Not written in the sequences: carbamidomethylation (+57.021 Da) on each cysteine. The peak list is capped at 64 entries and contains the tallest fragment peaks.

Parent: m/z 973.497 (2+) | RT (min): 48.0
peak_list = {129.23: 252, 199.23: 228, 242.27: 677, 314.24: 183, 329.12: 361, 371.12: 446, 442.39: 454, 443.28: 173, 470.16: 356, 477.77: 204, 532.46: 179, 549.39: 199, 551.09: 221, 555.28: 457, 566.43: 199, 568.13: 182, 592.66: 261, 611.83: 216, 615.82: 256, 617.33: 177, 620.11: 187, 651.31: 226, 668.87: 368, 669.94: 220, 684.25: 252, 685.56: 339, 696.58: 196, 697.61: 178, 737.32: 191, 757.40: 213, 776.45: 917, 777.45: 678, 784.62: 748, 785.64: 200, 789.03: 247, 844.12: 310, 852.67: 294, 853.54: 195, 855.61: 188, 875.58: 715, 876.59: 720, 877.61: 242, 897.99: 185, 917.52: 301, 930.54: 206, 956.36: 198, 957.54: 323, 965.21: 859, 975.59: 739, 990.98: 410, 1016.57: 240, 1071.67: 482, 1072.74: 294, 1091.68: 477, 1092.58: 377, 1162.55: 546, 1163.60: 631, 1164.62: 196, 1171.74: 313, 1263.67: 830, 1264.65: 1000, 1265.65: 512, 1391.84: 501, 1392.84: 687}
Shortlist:
1. IQEALKTATDVPLACCR (very high)
PTMs: only the fixed ones
Chemical formula: C81H140N24O27S2
Calculated monoisotopic mass: 1944.9761 Da
Matched intensity: 38%
Bond coverage: 10 of 16
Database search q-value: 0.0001
Neutral mass: 1944.979 Da
What each peak is: 242.27 b2, 371.12 b3, 442.39 b4, 443.28 b4 isotope, 549.39 y4-17, 555.28 b5, 566.43 y4, 696.58 y12^2+, 776.45 y6, 784.62 b7, 785.64 b7 isotope, 855.61 b8, 875.58 y7, 1071.67 b10, 1072.74 b10 isotope, 1091.68 y9, 1092.58 y9 isotope, 1162.55 y10, 1263.67 y11, 1391.84 y12

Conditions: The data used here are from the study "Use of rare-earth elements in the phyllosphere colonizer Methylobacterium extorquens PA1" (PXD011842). In terms of species, the sample is from Methylorubrum extorquens PA1. Experimental condition: strain: PA1; material: bacterial cells. The proteins were cleaved with trypsin. Spectra were acquired by HCD fragmentation; the instrument was Orbitrap Fusion. Fragment masses are of low resolution, good to about 0.5 m/z.